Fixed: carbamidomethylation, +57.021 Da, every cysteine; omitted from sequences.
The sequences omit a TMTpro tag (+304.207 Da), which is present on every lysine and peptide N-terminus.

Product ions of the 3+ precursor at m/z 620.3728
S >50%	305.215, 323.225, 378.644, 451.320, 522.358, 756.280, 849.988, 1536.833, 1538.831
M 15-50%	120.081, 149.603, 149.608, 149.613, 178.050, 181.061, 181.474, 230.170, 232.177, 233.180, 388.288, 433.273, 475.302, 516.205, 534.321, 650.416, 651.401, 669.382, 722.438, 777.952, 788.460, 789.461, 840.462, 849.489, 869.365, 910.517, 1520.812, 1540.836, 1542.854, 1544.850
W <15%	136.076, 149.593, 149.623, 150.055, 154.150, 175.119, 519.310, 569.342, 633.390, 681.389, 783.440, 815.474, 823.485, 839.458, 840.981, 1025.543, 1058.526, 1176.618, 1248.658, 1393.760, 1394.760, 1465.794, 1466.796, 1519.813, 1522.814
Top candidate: PKDSTAEAK
Posterior probability: 99%
Next best: none
Elemental formula: C63[13C]21H142N14[15N]6O25
Theoretical neutral mass: 1858.0982 Da
Intensity explained: 22%
Bond coverage: 7 of 8
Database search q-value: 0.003
From protein: Neurofilament heavy polypeptide (Nefh, P19246)
Location: 944-952
Protein's organism: Mus musculus
Order not shown by the fragments: P1-K2
Fragment assignments: y1 451.320, cleaved tag 305.215, y2 522.358, y6 910.517, b3(2+) 475.302, y4 722.438, y3 651.401, b7(2+) 669.382, y3-18 633.390, y7 1025.543, b5(2+) 569.342, y5 823.485

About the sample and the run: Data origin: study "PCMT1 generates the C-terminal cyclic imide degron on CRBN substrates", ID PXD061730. The study covers Homo sapiens and Mus musculus. Experimental condition: run type: fraction series; material: hippocampus; tmt channels: wild type and Crbn knockout mice (4 each); fraction: 7. The peptides result from digestion with trypsin. Spectra were acquired by HCD fragmentation; the instrument was Orbitrap Eclipse.